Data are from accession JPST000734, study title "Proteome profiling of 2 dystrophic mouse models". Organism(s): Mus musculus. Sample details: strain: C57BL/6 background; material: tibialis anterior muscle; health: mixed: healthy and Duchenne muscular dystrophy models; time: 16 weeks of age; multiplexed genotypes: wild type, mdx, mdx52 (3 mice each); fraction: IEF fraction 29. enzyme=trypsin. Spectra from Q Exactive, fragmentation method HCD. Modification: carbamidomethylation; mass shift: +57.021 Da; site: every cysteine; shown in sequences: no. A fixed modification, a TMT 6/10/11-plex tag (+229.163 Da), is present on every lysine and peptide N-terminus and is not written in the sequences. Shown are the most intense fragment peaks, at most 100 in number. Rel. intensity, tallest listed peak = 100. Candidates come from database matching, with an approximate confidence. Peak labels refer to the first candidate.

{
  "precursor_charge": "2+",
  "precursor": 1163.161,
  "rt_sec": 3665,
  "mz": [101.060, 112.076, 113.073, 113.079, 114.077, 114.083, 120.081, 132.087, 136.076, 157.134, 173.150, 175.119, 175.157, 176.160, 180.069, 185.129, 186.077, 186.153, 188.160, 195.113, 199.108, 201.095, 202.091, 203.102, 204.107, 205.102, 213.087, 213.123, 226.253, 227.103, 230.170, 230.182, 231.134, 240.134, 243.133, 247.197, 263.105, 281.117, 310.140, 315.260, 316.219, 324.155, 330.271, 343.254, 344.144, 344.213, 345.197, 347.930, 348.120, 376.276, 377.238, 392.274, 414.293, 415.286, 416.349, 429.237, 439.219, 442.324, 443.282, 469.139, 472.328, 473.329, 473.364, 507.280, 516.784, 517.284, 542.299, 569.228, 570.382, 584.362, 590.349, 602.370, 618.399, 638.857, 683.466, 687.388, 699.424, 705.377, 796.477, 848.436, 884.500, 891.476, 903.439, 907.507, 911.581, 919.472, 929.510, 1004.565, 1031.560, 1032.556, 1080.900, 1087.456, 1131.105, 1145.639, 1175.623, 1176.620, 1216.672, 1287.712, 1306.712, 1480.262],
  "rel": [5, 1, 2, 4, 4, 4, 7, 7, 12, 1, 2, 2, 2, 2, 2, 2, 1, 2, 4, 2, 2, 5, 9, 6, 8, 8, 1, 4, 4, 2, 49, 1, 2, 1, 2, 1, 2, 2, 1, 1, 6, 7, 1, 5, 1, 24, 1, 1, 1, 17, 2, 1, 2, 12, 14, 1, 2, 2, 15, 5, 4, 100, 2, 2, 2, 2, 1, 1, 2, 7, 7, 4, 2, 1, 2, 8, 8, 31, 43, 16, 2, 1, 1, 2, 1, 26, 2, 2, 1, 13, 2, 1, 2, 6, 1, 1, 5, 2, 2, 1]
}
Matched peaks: 376.28 y1 +K | 473.33 y2 +P | 602.37 y3 +E | 699.42 y4 +P | 796.48 y5 +P | 344.21 b1 +N | 443.28 b2 +V | 590.35 b3 +F | 705.38 b4 +D | 848.44 b5 +E(+14.02) | 919.47 b6 +A | 1032.56 b7 +I | 1145.64 b8 +L | 1216.67 b9 +A | 1287.71 b10 +A | 584.36 y3-H2O | 907.51 y6-H2O | 316.22 a1 | 415.29 a2 | 891.48 a6 | 1004.57 a7 | 157.13 AI-CO internal | 185.13 AI internal | 195.11 PP internal | 199.11 EP-CO internal | 227.10 EP internal | 243.13 LE internal | 263.11 FD internal | 324.16 EPP internal | 120.08 imm(F) | 230.17 intact tag
Putative peptide: NVFDE(+14.02)AILAALEPPEPK
Reliability: 0.90
Intensity explained: 68% | Backbone bonds with an ion: 15 of 16 | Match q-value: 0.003 | Protein match: Cell division control protein 42 homolog (Cdc42, P60766) | Location: 167-183